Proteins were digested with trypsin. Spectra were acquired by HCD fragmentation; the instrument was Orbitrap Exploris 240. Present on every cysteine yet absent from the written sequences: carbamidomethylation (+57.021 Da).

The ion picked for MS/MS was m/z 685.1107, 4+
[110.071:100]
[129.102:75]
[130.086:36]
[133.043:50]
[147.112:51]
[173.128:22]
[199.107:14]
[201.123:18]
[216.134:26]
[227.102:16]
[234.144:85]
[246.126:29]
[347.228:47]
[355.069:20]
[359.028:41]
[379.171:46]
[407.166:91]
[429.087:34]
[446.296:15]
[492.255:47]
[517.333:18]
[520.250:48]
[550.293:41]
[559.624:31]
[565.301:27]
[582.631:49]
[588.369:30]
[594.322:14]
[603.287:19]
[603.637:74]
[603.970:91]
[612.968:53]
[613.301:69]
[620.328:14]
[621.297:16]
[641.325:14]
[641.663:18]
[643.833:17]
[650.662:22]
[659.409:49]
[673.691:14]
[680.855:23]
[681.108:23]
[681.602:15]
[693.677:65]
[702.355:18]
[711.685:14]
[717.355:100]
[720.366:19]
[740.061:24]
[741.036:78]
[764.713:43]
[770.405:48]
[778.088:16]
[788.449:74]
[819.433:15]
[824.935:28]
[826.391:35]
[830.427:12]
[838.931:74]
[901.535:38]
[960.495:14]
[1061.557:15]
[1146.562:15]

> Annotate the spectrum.
  110.07 H immonium
  129.10 y1-H2O
  130.09 y1-NH3
  133.04 C(cam) immonium
  147.11 y1
  173.13 int. TV-CO
  201.12 int. TV
  216.13 y2-H2O
  234.14 y2
  347.23 y3
  379.17 a4
  407.17 b4
  446.30 y4
  492.26 a5
  517.33 y5
  520.25 b5
  559.62 b16+++
  588.37 y6
  603.29 b6-H2O
  612.97 b17+++
  613.30 b17+++ M+1
  621.30 b6
  643.83 b12++
  650.66 b18+++
  659.41 y7
  680.86 precursor-NH3++++
  681.11 precursor-NH3++++ M+1
  693.68 b19+++
  702.36 b7-H2O
  717.36 b20+++
  720.37 b7
  740.06 y21+++
  741.04 b21+++
  764.71 b22+++
  770.41 b15++
  788.45 y8
  819.43 b8
  838.93 b16++
  901.54 y9
  1061.56 y10
  1146.56 b22++

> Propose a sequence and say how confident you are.
- (-17.03)-QGTHITVVSHSRPVGHCLEAAAVLSK (99%)

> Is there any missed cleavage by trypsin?
Missed cleavages: none.